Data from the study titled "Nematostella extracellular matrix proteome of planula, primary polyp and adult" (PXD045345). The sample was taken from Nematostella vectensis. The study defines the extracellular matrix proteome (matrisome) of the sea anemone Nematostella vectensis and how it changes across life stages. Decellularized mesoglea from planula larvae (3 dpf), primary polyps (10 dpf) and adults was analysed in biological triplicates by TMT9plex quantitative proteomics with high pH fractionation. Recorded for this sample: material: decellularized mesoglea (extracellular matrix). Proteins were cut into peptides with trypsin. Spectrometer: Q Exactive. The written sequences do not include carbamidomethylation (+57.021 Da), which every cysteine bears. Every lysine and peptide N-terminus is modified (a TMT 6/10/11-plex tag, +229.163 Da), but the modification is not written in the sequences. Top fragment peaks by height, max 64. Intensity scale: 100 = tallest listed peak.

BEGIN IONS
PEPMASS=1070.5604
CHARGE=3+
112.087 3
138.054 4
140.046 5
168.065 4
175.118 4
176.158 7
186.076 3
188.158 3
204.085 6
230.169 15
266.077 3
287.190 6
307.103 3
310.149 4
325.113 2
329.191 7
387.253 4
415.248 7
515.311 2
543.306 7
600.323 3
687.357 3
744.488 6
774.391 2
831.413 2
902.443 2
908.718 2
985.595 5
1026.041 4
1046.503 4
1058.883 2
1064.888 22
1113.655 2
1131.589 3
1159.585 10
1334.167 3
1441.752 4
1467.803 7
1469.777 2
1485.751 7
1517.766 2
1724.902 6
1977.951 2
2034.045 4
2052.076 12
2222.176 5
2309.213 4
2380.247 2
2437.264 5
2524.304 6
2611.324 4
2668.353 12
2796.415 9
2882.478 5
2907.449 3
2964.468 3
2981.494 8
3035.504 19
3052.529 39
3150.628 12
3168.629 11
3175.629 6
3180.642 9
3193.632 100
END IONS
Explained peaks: none made
First choice: none found
Neutral mass: 3208.659 Da